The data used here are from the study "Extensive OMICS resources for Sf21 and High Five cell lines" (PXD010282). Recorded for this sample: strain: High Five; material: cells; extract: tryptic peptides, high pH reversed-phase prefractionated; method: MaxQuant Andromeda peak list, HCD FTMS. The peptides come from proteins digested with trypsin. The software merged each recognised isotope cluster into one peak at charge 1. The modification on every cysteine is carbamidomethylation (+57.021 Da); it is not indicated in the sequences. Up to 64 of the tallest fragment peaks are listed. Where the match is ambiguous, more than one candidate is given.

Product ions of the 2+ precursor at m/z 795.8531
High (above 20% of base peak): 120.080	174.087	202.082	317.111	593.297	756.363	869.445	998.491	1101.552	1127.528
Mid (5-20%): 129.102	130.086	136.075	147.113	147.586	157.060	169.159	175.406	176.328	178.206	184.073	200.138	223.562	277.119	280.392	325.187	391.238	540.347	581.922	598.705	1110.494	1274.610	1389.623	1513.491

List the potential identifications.
NSDFEEIYSDMLK - 0.99

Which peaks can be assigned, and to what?
y6 at 756.363; b2 at 202.082; y8 at 998.491; y9 at 1127.528; y5 at 593.297; y7 at 869.445; b3 at 317.111; imm F at 120.080; a2 at 174.087; y10 at 1274.610; y11 at 1389.623; y1-H2O at 129.102; FE internal at 277.119; y1 at 147.113; y9-NH3 at 1110.494; y3 at 391.238; imm Y at 136.075; b2-H2O at 184.073; y1-NH3 at 130.086

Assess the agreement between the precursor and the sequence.
Computed m/z 795.8532, giving -0.2 ppm error.

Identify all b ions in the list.
b2 and b3.

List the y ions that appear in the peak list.
y1, y3, y5, y6, y7, y8, y9, y10 and y11.